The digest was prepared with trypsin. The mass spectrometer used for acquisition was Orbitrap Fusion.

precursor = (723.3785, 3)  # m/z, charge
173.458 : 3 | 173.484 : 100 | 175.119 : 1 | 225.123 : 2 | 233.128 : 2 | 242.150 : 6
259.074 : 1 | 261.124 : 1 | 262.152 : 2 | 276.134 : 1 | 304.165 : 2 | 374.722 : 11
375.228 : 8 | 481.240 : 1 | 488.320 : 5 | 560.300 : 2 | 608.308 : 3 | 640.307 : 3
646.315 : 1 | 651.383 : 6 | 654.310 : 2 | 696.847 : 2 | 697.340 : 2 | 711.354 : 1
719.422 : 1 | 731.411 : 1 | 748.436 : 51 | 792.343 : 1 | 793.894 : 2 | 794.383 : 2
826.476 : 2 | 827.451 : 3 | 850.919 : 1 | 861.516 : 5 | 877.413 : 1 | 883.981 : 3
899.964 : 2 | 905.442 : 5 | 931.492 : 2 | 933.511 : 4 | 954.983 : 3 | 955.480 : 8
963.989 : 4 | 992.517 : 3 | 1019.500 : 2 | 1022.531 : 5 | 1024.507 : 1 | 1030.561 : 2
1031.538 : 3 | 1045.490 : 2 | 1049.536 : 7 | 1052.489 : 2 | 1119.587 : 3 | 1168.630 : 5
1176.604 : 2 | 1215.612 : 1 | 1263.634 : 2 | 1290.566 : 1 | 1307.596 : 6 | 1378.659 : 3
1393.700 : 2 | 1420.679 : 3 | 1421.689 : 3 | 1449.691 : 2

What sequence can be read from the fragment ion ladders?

A precursor at m/z 723.3785 with charge 3+ means a neutral mass of 2167.114 Da.

y series, read from the C-terminus, starting from water plus a proton (19.018):
y1 175.119: +156.101 = R
y2 262.152: +87.033 = S
y3 375.228: +113.076 = L/I
y4 488.320: +113.092 = L/I
y5 651.383: +163.063 = Y
y6 748.436: +97.053 = P
y7 861.516: +113.080 = L/I
y8 1022.531: +161.015 = C(+58.01)
y9 1119.587: +97.056 = P
y10 1176.604: +57.017 = G
y11 1263.634: +87.030 = S
y12 1378.659: +115.025 = D
y13 1449.691: +71.032 = A
Interval from the last y ion to the full peptide (MH+): 718.43 = residues not identified by this step

b ions read from the N-terminal end; the starting point is a proton (1.007):
b2 242.150: +241.143 = a gap that may be L/I + Q (this step gives no order)
b ion 719.422: +477.272 = residues not identified by this step
b ion 992.517: +273.095 = a gap that may be S + W (this step gives no order)
b ion 1049.536: +57.019 = G
b ion 1307.596: +258.060 = a gap that may be C(+58.01) + P (this step gives no order)
b ion 1420.679: +113.083 = L/I

Reading, N- to C-terminus: <gap 241.143><gap 477.272>ADSGPC[Carboxymethyl]LPYLLSR (unresolved stretches are given as masses). Each L may be isoleucine.

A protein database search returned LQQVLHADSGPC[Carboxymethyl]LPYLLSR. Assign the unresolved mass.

LQ weighs 241.143, for the gap of 241.143.
QVLH weighs 477.270, for the gap of 477.272.
The peptide's calculated mass is 2167.110 Da.

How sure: confident, 99%
Annotation:
175.12 y1
262.15 y2
375.23 y3
488.32 y4
651.38 y5
748.44 y6
374.72 y6^2
861.52 y7
1022.53 y8
1119.59 y9
560.30 y9^2
1176.60 y10
1263.63 y11
1378.66 y12
1449.69 y13
793.89 y14^2
899.96 y16^2
963.99 y17^2
242.15 b2
719.42 b6
992.52 b9
1049.54 b10
1307.60 b12
654.31 b12^2
1420.68 b13
731.41 y6-17
954.98 y17-18^2
955.48 y17-17^2
1019.50 y18-17^2
225.12 b2-17
1031.54 b10-18
1290.57 b12-17
233.13 int(PY-28)
259.07 int(PC[Carboxymethyl])
261.12 int(PY)
1421.69 b13+i